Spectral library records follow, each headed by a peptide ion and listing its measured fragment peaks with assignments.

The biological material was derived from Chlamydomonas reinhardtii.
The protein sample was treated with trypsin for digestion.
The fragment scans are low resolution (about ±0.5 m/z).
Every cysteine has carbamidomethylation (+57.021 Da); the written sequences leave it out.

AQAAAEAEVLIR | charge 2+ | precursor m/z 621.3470
612.5 -> 100 "precursor-H2O^2"
1042.7 -> 84 "y10"
829.6 -> 62 "y7"
730.0 -> 62
900.6 -> 60 "y8"
603.5 -> 52
971.6 -> 50 "y9"
700.6 -> 45 "y6"
611.6 -> 43
1043.6 -> 39 "y10 M+1"
401.3 -> 34 "y3"
954.6 -> 29 "b10"
629.4 -> 27 "y5"
542.3 -> 26 "b6"
288.2 -> 26 "y2"
500.4 -> 26 "y4"
1067.6 -> 26 "b11"
271.1 -> 25 "b3"
901.6 -> 24 "y8 M+1"
830.5 -> 23 "y7 M+1"
841.5 -> 21 "b9"
742.4 -> 20 "b8"
200.1 -> 20 "b2"
701.5 -> 19 "y6 M+1"
602.6 -> 19
613.4 -> 18
413.2 -> 18 "b5"
342.2 -> 17 "b4"
609.5 -> 17
717.5 -> 17
594.0 -> 17
972.6 -> 17 "y9 M+1"
684.6 -> 14
955.5 -> 14 "b10 M+1"
586.9 -> 14
605.5 -> 14
608.6 -> 13
604.3 -> 13
595.0 -> 13
675.6 -> 13
Estimated confidence: confident

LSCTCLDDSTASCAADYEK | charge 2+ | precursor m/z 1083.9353
892.2 -> 100
984.5 -> 91
943.5 -> 85 "y8"
944.4 -> 68
1433.7 -> 68
1014.5 -> 65 "y9"
948.1 -> 62
1318.6 -> 59
947.2 -> 52
1432.7 -> 49 "y13"
1317.6 -> 46 "y12"
1202.6 -> 46 "y11"
1203.6 -> 42 "y11 M+1"
1434.7 -> 40
1067.6 -> 40
856.4 -> 38 "y7"
1015.5 -> 37 "y9 M+1"
1066.6 -> 36
1115.5 -> 36 "y10"
1546.7 -> 36
1030.2 -> 35
965.4 -> 34 "b8"
945.5 -> 33
625.3 -> 33 "y5"
1116.6 -> 31 "y10 M+1"
696.4 -> 30 "y6"
857.5 -> 26 "y7 M+1"
1206.6 -> 25 "b11-H2O"
1319.7 -> 24
854.8 -> 24
1204.6 -> 22
554.3 -> 22 "y4"
1207.7 -> 22 "b11-H2O M+1"
1435.6 -> 21
850.4 -> 21 "b7"
1016.6 -> 21
1706.8 -> 21
439.2 -> 20 "y3"
851.4 -> 20
855.5 -> 20
Estimated confidence: confident

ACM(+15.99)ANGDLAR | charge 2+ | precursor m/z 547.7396
538.9 -> 100 "precursor-H2O^2"
863.4 -> 80 "y8"
530.2 -> 76
716.4 -> 67 "y7"
529.1 -> 64
531.3 -> 56 "y5"
645.2 -> 49 "y6"
512.2 -> 47 "y9^2"
864.3 -> 38 "y8 M+1"
515.6 -> 30
457.0 -> 29
232.1 -> 26 "b2"
536.3 -> 25
432.2 -> 25 "y8^2 or b4-H2O"
627.4 -> 25
534.8 -> 24
714.8 -> 24
717.2 -> 24 "y7 M+1"
450.1 -> 23 "b4"
510.9 -> 23
539.8 -> 22
646.2 -> 21 "y6 M+1"
525.3 -> 21
535.5 -> 20
518.2 -> 18
628.3 -> 17
507.0 -> 17
359.1 -> 17 "y3 or y7^2"
685.0 -> 17
683.7 -> 16
512.8 -> 16
685.9 -> 16
517.0 -> 16
503.5 -> 16
379.1 -> 16 "b3"
477.2 -> 15
419.0 -> 15
526.8 -> 15
246.1 -> 14 "y2"
528.0 -> 14
Estimated confidence: confident

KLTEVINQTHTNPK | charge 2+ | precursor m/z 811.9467
803.5 -> 100
802.8 -> 89 "precursor-H2O^2"
939.5 -> 70 "y8"
748.1 -> 65 "y13^2"
691.5 -> 65 "y12^2"
1052.7 -> 59 "y9"
795.0 -> 53
1379.8 -> 47 "b12"
794.4 -> 40
793.7 -> 38
690.4 -> 35 "b12^2"
697.5 -> 33 "y6"
789.7 -> 33
1053.6 -> 33 "y9 M+1"
940.5 -> 31 "y8 M+1"
955.0 -> 30
1380.8 -> 29 "b12 M+1"
684.4 -> 29 "b6"
785.7 -> 28
1151.7 -> 28 "y10"
681.6 -> 26
571.4 -> 24 "b5"
1265.8 -> 22 "b11"
738.7 -> 21
739.6 -> 20
777.9 -> 20
791.6 -> 20
596.4 -> 20 "y5"
682.5 -> 20
780.7 -> 19
764.3 -> 18
799.5 -> 18
1381.8 -> 18 "y12"
513.8 -> 17
1027.7 -> 17 "b9"
762.6 -> 17
1164.7 -> 17 "b10"
751.1 -> 16
745.7 -> 16
825.3 -> 16
Estimated confidence: confident